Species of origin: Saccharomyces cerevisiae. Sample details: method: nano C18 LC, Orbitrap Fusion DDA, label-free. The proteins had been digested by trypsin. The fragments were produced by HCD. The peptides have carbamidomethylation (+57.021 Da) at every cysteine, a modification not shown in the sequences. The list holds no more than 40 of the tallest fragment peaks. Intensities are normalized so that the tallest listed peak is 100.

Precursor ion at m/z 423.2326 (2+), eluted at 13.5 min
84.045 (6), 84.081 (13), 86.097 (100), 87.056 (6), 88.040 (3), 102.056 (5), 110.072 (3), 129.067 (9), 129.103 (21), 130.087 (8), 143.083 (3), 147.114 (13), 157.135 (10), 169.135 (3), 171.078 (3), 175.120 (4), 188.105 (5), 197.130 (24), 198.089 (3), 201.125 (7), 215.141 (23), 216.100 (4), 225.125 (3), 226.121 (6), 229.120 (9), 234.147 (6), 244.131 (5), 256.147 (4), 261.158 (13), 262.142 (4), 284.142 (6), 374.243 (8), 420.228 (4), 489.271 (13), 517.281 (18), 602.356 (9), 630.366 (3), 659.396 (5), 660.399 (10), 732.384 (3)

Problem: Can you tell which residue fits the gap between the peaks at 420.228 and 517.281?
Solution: For a gap of 97.053, the match is proline (P), with residue mass 97.053.

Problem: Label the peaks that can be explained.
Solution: {"y1": 147.114, "y2": 234.147, "y3": 420.228, "y4": 517.281, "y5": 630.366, "b2": 216.100, "y1-H2O": 129.103, "y1-NH3": 130.087, "b2-H2O": 198.089, "a1": 87.056, "a2": 188.105, "internal TL-H2O": 197.130, "internal TL": 215.141, "internal PW-CO": 256.147, "internal PW": 284.142, "immonium K-NH3": 84.081, "immonium L/I": 86.097}

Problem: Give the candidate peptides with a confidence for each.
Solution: NTLPWSK
Confidence: almost certain, 99%

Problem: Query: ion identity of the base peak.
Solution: The ion observed at m/z 86.097 is immonium L/I. It represents the immonium ion of leucine or isoleucine.